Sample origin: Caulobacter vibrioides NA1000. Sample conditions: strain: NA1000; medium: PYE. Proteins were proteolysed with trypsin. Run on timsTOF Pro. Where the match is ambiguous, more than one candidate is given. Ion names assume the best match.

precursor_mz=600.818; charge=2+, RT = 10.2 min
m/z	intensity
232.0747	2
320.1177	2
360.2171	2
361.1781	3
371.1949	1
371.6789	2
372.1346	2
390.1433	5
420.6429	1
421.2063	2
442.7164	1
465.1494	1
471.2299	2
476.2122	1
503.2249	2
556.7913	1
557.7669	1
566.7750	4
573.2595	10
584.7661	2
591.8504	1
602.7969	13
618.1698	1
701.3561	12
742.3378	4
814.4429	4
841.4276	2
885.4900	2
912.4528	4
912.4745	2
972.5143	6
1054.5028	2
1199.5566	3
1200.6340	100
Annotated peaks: 360.2171 [y4] | 371.6789 [b7++] | 421.2063 [b8++] | 471.2299 [b4] | 556.7913 [y11-NH3++] | 742.3378 [b7] | 841.4276 [b8] | 912.4528 [b9] | 1200.6340 [precursor]
Assignment: ARQDEAAVAAAK 90%
Chemical formula: C49H85N17O18 | Calculated monoisotopic mass: 1199.6258 Da | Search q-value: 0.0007 | Taxon: Caulobacter vibrioides | Observed mass: 1199.621 Da | Order taken from the database: A1-D4, E5-A7, A10-K12